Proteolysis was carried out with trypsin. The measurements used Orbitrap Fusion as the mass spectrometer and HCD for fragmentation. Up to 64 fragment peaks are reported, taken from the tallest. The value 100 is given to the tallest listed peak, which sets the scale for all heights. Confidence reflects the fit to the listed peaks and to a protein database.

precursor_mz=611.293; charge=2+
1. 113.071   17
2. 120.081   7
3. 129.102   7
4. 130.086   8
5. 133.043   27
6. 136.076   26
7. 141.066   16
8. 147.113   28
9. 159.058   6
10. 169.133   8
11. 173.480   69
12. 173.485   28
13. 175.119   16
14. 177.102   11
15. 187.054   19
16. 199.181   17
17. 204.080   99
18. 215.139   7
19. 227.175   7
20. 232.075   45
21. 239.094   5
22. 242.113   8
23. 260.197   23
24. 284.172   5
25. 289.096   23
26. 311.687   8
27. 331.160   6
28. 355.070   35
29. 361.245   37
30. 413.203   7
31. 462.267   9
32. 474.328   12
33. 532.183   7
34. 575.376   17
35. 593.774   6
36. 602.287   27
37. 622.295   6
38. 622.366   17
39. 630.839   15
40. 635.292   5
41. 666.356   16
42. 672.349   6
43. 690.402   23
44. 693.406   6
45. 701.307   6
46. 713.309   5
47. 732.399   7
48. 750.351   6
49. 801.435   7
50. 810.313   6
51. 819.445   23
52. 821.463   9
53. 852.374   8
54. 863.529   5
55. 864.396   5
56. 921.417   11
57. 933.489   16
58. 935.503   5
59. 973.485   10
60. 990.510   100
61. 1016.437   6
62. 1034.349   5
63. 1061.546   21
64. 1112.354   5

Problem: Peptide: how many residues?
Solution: Number of residues: 11.

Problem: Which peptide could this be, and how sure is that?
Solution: C(cam)AGNEDTITLK
Posterior probability: 99%

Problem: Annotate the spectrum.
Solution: 129.102 -> y1-H2O; 130.086 -> y1-NH3; 133.043 -> a1; 147.113 -> y1; 204.080 -> a2; 215.139 -> internal-TI; 232.075 -> b2; 260.197 -> y2; 289.096 -> b3; 361.245 -> y3; 474.328 -> y4; 532.183 -> b5; 575.376 -> y5; 602.287 -> prec-H2O^2; 690.402 -> y6; 801.435 -> y7-H2O; 819.445 -> y7; 933.489 -> y8; 973.485 -> y9-NH3; 990.510 -> y9; 1061.546 -> y10
Apparently also in the isolation window: ADLGNGAQDGFR/2 at m/z 610.79, with 175.119 -> y1; 622.295 -> y5; 750.351 -> y7; 864.396 -> y8; 921.417 -> y9